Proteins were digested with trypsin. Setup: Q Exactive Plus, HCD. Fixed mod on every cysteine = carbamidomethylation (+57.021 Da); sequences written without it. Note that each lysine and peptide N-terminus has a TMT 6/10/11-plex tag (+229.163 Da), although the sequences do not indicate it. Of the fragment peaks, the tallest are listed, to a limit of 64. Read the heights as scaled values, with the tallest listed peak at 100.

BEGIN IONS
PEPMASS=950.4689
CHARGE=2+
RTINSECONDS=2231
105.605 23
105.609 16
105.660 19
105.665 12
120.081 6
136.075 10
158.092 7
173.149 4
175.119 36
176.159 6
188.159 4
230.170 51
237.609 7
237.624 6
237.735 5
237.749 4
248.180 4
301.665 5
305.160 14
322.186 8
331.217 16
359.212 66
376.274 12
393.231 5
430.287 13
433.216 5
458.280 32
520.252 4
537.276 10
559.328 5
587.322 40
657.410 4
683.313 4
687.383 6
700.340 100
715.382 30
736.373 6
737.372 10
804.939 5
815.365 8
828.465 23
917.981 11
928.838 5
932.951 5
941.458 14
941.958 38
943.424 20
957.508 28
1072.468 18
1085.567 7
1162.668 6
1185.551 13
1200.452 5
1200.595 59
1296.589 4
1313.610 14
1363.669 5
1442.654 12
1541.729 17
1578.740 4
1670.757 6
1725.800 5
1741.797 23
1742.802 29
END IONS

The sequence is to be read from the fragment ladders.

The precursor has m/z 950.4689 and charge 2+, which gives a neutral mass of 1898.923 Da.

Starting from water plus a proton (19.018), the y series reads from the C-terminus:
y1 175.119: +156.101 = R
y2 322.186: +147.067 = F
y4 537.276: +215.090 = a mass that would fit N + T, or Q + S
y5 700.340: +163.064 = Y
y6 815.365: +115.025 = D
y7 943.424: +128.059 = Q
y8 1072.468: +129.044 = E
y9 1185.551: +113.083 = L/I
y10 1313.610: +128.059 = Q
y11 1442.654: +129.044 = E
y12 1541.729: +99.075 = V
Gap between the last y ion and the whole peptide (MH+): 358.20 = E with the terminal +229.16

b series, N-terminal end first, starting from the mass of a proton (1.007):
b1 359.212: +358.205 = E with the terminal +229.16
b2 458.280: +99.068 = V
b3 587.322: +129.042 = E
b4 715.382: +128.060 = Q
b5 828.465: +113.083 = L/I
b6 957.508: +129.043 = E
b7 1085.567: +128.059 = Q
b8 1200.595: +115.028 = D
b ion 1578.740: +378.145 = an open gap
b ion 1725.800: +147.060 = F
How far from the last b ion to MH+ minus water? 156.12 = R

These singly charged ions give only part of the sequence: EVEQLEQDY[215.090 Da]FR. I and L are not distinguished.

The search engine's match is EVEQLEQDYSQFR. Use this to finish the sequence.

Gap 215.090 -> SQ (215.091)
Its calculated mass is 1898.921 Da, and the precursor gives 1898.923.

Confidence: very strong
Explained peaks:
m/z 120.081: F immonium
m/z 136.075: Y immonium
m/z 158.092: y1-NH3+
m/z 175.119: y1+
m/z 230.170: cleaved tag
m/z 305.160: y2-NH3+
m/z 322.186: y2+
m/z 331.217: a1+
m/z 359.212: b1+
m/z 430.287: a2+
m/z 433.216: y3-NH3+
m/z 458.280: b2+
m/z 520.252: y4-NH3+
m/z 537.276: y4+
m/z 559.328: a3+
m/z 587.322: b3+
m/z 683.313: y5-NH3+
m/z 687.383: a4+
m/z 700.340: y5+
m/z 715.382: b4+
m/z 815.365: y6+
m/z 828.465: b5+
m/z 941.458: precursor-H2O++
m/z 941.958: precursor-NH3++
m/z 943.424: y7+
m/z 957.508: b6+
m/z 1072.468: y8+
m/z 1085.567: b7+
m/z 1185.551: y9+
m/z 1200.595: b8+
m/z 1296.589: y10-NH3+
m/z 1313.610: y10+
m/z 1442.654: y11+
m/z 1541.729: y12+
m/z 1578.740: b11+
m/z 1725.800: b12+